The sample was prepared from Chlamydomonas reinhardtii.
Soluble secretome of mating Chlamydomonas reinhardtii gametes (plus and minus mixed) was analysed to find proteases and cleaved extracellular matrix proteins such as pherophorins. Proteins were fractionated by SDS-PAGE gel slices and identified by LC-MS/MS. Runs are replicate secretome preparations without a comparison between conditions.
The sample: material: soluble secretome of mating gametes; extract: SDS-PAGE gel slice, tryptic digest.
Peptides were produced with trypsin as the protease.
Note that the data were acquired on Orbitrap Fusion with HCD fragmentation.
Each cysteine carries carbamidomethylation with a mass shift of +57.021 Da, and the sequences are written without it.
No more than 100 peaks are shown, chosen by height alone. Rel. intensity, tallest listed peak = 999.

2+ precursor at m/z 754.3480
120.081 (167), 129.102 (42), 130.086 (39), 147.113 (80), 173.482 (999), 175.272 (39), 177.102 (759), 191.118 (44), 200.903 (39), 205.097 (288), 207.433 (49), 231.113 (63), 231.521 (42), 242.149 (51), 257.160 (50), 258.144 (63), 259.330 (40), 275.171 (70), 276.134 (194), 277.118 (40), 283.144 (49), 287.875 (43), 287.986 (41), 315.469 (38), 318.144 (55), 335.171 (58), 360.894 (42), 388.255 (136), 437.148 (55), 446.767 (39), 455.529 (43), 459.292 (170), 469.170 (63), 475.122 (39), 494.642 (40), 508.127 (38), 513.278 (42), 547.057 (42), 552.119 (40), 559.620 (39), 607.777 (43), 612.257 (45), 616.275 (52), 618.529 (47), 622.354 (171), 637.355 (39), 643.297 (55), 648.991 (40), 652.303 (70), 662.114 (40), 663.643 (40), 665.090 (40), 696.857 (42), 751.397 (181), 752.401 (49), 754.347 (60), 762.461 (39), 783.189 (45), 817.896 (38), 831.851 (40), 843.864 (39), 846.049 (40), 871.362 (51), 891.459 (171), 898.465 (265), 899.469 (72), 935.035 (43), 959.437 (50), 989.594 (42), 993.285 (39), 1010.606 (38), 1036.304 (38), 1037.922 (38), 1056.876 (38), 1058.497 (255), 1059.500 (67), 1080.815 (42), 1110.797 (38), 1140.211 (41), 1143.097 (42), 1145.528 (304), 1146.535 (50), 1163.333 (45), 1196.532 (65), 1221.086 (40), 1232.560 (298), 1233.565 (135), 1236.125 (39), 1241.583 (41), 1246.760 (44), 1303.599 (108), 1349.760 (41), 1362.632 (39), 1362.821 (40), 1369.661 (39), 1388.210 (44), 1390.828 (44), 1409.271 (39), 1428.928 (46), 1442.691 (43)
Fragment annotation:
m/z 147.113: y1
m/z 275.171: y2
m/z 388.255: y3
m/z 459.292: y4
m/z 622.354: y5
m/z 751.397: y6
m/z 898.465: y7
m/z 1058.497: y8
m/z 1145.528: y9
m/z 1232.560: y10
m/z 1303.599: y11
m/z 652.303: y11++
m/z 205.097: b2
m/z 276.134: b3
m/z 129.102: y1-H2O
m/z 130.086: y1-NH3
m/z 257.160: y2-H2O
m/z 258.144: y2-NH3
m/z 607.777: y10-H2O++
m/z 643.297: y11-H2O++
m/z 177.102: a2
m/z 754.347: p++
m/z 242.149: internal LQ
m/z 277.118: internal FE
m/z 437.148: internal CFE
m/z 120.081: imm. F
m/z 752.401: y6 isotope
m/z 899.469: y7 isotope
m/z 1059.500: y8 isotope
m/z 1146.535: y9 isotope
m/z 1233.565: y10 isotope
Putative peptide: GFASSCFEYALQK (confidence 99%)
Share of listed intensity explained: 52%; Backbone bonds with an ion: 11 of 12; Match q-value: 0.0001; Protein: Isocitrate dehydrogenase [NADP] (CHLRE_04g214500v5, A0A2K3DTT8); Position in protein: 221-233; Observed mass: 1506.681 Da